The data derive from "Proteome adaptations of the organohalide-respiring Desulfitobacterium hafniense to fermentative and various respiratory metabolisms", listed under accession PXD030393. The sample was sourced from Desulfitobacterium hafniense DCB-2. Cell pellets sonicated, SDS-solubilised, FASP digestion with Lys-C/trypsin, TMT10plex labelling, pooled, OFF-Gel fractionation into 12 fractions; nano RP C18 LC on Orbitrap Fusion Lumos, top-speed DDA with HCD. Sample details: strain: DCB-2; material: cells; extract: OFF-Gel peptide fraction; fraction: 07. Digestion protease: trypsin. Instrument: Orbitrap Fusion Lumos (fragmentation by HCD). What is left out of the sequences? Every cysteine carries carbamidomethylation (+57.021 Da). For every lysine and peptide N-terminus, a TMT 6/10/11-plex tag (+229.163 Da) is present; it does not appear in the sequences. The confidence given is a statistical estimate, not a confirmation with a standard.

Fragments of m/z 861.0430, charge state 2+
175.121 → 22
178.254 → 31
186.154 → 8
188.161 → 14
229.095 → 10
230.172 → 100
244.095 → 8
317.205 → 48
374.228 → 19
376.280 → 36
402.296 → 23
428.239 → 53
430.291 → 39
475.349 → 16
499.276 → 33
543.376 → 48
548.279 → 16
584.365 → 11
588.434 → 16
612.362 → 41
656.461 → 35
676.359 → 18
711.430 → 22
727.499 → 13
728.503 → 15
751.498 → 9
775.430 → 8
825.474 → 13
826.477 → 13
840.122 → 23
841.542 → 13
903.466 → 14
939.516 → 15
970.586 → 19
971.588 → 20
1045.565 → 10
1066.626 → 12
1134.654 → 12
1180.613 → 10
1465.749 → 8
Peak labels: 230.17 -> intact tag, 317.21 -> b1, 376.28 -> y1, 402.30 -> a2, 430.29 -> b2, 475.35 -> y2, 543.38 -> b3, 588.43 -> y3, 656.46 -> b4, 727.50 -> b5, 751.50 -> y4, 841.54 -> b6, 970.59 -> b7, 971.59 -> b7 M+1
Candidates, best first:
1. SILLANEYIVK, probability 0.99
Molecular formula: C75[13C]8H139N15[15N]2O21; Bond coverage: 10 of 10; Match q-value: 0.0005; From protein: Peptidase T (pepT, B8G1J0); Position in protein: 235-245; Peptide ends: one end was not made by the enzyme